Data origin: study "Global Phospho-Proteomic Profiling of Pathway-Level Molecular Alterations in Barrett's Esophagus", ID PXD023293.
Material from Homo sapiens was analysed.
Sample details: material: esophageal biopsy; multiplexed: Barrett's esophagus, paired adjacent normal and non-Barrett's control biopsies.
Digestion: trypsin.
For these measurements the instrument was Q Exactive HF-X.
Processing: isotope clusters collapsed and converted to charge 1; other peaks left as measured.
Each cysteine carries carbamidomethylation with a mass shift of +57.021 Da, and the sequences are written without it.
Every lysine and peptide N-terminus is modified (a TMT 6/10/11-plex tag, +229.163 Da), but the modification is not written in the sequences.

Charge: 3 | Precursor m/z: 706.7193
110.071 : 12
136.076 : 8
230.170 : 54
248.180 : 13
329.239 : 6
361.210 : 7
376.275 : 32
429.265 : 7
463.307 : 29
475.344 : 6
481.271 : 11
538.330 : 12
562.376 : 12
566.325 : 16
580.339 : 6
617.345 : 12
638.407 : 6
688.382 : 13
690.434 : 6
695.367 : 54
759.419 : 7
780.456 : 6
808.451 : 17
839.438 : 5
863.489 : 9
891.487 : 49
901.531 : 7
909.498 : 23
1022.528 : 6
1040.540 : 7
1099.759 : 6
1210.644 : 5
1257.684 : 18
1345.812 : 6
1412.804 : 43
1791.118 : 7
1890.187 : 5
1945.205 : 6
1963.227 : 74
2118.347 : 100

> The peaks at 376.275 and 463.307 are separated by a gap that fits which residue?
A residue mass of 87.032, that of serine (S), matches the observed gap of 87.032.

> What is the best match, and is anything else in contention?
GGHVDLTMLGAM[Oxidation]QVSK [99%]

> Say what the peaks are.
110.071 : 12 immonium H
136.076 : 8 unknown
230.170 : 54 whole tag
248.180 : 13 unknown
329.239 : 6 unknown
361.210 : 7 unknown
376.275 : 32 y1
429.265 : 7 unknown
463.307 : 29 y2
475.344 : 6 unknown
481.271 : 11 b3
538.330 : 12 unknown
562.376 : 12 y3
566.325 : 16 unknown
580.339 : 6 b4
617.345 : 12 unknown
638.407 : 6 unknown
688.382 : 13 unknown
690.434 : 6 y4
695.367 : 54 b5
759.419 : 7 unknown
780.456 : 6 a6
808.451 : 17 b6
839.438 : 5 unknown
863.489 : 9 unknown
891.487 : 49 b7-H2O
901.531 : 7 y7-CH4SO
909.498 : 23 b7
1022.528 : 6 b8-H2O
1040.540 : 7 b8
1099.759 : 6 unknown
1210.644 : 5 b10
1257.684 : 18 unknown
1345.812 : 6 unknown
1412.804 : 43 unknown
1791.118 : 7 unknown
1890.187 : 5 unknown
1945.205 : 6 unknown
1963.227 : 74 unknown
2118.347 : 100 unknown

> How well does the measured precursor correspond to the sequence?
The error is -0.9 ppm, given a calculated m/z of 706.7199.

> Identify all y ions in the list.
y1, y2, y3 and y4.

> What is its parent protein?
Succinyl-CoA:3-ketoacid coenzyme A transferase 1, mitochondrial (OXCT1, P55809), residues 391 to 406.

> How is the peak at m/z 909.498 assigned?
m/z 909.498 is identified as b7, representing the first 7 residues (GGHVDLT), charge 1+.